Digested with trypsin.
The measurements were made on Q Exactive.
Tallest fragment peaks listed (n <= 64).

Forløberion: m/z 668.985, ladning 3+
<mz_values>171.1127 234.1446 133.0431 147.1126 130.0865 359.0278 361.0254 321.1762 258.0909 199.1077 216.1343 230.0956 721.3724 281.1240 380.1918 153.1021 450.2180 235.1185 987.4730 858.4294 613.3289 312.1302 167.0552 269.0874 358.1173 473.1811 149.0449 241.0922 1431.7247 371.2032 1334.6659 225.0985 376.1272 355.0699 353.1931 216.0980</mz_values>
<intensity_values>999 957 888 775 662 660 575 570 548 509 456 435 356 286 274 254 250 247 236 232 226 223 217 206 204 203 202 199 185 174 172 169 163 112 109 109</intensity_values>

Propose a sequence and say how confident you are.
TPC(+57.02)SQPPHIEHGTIESSK
Confidence: very strong, 99%

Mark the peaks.
130.0865 (y1-NH3); 133.0431 (imm. C(cam)); 147.1126 (y1); 171.1127 (a2); 199.1077 (b2); 216.0980 (int. SQ); 216.1343 (y2-H2O); 230.0956 (int. PC(+57.02)-CO); 234.1446 (y2); 235.1185 (int. PH); 258.0909 (int. PC(+57.02)); 321.1762 (y3); 358.1173 (int. C(+57.02)SQ-H2O); 376.1272 (int. C(+57.02)SQ); 380.1918 (int. HIE); 450.2180 (y4); 473.1811 (int. PC(+57.02)SQ); 721.3724 (y7); 858.4294 (y8); 987.4730 (y9); 1334.6659 (y12); 1431.7247 (y13)

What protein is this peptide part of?
Complement factor H (CFH, F7E3H8), residues 874 to 891.

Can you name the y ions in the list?
y1, y2, y3, y4, y7, y8, y9, y12 and y13.